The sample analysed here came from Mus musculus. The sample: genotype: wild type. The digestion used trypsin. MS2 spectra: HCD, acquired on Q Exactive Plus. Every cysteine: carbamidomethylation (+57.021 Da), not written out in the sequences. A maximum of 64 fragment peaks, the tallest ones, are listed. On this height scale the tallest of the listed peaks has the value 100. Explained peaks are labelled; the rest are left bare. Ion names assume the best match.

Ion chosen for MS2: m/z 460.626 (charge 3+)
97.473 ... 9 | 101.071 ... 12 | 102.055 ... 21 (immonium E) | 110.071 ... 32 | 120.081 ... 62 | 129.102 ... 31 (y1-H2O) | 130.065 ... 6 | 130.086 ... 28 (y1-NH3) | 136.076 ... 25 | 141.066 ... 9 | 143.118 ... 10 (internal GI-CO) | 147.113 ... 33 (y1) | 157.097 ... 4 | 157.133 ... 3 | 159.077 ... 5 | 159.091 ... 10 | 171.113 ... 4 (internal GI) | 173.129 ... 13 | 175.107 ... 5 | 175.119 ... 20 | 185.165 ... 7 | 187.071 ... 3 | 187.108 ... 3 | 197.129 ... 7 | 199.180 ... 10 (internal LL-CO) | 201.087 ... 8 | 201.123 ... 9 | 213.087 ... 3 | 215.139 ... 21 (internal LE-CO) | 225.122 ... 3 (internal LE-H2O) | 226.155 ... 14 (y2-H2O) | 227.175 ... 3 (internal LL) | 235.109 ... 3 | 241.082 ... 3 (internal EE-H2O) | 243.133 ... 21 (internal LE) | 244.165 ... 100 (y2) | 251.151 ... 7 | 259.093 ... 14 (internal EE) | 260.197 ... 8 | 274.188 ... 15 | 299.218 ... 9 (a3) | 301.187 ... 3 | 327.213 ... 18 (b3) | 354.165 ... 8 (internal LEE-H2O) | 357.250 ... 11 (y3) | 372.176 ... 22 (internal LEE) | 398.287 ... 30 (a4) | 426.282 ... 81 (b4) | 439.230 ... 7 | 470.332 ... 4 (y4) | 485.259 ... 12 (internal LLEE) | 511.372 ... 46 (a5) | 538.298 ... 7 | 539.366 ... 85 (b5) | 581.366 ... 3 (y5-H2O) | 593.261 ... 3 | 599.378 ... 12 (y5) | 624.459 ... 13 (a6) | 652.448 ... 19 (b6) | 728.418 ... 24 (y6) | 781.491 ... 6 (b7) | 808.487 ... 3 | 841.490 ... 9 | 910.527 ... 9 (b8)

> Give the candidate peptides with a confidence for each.
RGIVLLEELLPK (confidence 99%)

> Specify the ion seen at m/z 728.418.
m/z 728.418 is assigned as y6, that is, the last 6 residues (EELLPK), charge 1+.

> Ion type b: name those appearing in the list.
b3, b4, b5, b6, b7 and b8.

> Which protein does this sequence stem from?
Mitochondrial fission 1 protein (Fis1, Q9CQ92), residues 53 to 64.